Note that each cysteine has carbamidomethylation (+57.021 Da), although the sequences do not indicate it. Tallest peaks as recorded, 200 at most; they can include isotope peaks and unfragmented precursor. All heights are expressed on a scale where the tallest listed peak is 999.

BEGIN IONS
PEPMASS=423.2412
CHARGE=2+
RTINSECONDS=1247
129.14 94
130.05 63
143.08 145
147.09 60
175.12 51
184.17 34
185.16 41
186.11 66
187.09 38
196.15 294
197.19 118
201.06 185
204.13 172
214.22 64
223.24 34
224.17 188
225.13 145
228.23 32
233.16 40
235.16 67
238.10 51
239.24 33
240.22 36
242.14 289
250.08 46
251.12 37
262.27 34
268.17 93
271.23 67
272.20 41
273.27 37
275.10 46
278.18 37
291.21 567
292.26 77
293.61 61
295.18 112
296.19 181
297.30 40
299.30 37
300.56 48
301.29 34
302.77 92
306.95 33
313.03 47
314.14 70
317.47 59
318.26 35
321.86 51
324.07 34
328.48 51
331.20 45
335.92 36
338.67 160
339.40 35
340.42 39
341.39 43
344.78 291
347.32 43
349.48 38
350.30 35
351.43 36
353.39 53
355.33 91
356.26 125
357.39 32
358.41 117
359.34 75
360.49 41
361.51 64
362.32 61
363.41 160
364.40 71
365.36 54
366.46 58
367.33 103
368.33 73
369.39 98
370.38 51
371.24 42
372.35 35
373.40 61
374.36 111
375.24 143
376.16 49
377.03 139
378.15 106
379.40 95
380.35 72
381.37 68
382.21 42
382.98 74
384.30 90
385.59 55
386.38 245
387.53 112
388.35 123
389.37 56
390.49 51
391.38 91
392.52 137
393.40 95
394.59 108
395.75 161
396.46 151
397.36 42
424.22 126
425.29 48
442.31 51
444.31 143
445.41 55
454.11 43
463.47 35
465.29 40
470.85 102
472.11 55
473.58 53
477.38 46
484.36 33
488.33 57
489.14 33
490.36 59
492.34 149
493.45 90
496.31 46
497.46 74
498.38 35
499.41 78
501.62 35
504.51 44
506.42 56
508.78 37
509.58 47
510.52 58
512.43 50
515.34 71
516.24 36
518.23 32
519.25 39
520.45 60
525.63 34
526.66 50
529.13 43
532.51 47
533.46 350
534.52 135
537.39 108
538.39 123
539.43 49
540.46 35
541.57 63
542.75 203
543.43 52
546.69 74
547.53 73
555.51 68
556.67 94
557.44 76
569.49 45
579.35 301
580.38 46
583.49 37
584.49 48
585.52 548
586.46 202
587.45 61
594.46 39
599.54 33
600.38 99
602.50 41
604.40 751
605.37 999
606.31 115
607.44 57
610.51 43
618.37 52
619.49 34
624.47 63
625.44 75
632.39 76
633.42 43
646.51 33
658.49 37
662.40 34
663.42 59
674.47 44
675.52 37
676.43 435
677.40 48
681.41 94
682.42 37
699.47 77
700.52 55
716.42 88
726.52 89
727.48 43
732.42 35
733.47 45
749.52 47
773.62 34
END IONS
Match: QLAELSGK
Confidence in the match: 0.85
Alternative assignments: nothing close
Chemical formula: C36H64N10O13
Monoisotopic mass: 844.4654 Da
Fragment ions: y2 = 204.13, y3 = 291.21, y5 = 533.46, y6 = 604.40, y6++ = 302.77, b2 = 242.14, b4 = 442.31, y1-H2O = 129.14, b2-H2O = 224.17, b3-H2O = 295.18, b3-NH3 = 296.19, b5-H2O = 537.39, b7-H2O = 681.41, a2 = 214.22, y5 iso1 = 534.52

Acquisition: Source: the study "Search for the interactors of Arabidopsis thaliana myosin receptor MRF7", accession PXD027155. The sample was sourced from Arabidopsis thaliana. Sample details: strain: Col-0; material: whole seedlings; genotype: wild type; treatment: GFP-Trap pull-down; time: 2 weeks; medium: half-strength MS agar; extract: GFP-Trap co-immunoprecipitate, in-gel trypsin digest. Digestion protease: trypsin. MS instrument: LTQ Orbitrap Velos | fragmentation: CID. Fragment tolerance: 0.5 m/z.